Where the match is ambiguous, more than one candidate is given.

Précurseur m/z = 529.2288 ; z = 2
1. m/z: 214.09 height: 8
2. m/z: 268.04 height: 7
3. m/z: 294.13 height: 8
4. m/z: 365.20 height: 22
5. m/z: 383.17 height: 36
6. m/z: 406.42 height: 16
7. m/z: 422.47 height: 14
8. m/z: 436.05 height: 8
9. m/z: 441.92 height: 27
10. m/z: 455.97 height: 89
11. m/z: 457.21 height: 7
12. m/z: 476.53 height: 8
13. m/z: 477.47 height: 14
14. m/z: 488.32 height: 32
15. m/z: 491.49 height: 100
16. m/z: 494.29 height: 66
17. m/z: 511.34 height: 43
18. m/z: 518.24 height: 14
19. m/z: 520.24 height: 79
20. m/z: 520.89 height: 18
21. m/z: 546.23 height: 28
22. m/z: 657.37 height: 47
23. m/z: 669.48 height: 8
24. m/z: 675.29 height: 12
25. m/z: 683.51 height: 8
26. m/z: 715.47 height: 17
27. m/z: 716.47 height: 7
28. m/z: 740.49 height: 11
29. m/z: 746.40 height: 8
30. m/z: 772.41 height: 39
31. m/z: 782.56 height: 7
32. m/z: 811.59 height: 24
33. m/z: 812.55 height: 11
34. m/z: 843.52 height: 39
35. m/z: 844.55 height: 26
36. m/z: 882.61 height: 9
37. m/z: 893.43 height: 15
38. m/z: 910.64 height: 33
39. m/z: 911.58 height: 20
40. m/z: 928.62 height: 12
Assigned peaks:
y2	294.13
y3	365.20
y4	494.29
y5	657.37
y6	772.41
y8	928.62
b5-H2O	546.23
b6-H2O	675.29
b7-H2O	746.40
b8-H2O	893.43
precursor-H2O++	520.24
Assignment: EGVDYEAM[+15.9949]K - 99%
Modifications: oxidation on M8; Precursor error: -0.3 ppm; Backbone bonds with an ion: 6 of 8; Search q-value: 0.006; Measured neutral mass: 1056.443 Da

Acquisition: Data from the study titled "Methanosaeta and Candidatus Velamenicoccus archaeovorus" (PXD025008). The sample: run type: fraction series; organism: Methanosaeta and Candidatus Velamenicoccus archaeovorus (enrichment culture); material: cells; medium: methanogenic medium with limonene as carbon source; fraction: gel slice 10. The protease used was trypsin. How were the spectra acquired? On LTQ Orbitrap Velos, using CID. Fragment masses are of low resolution, good to about 0.5 m/z.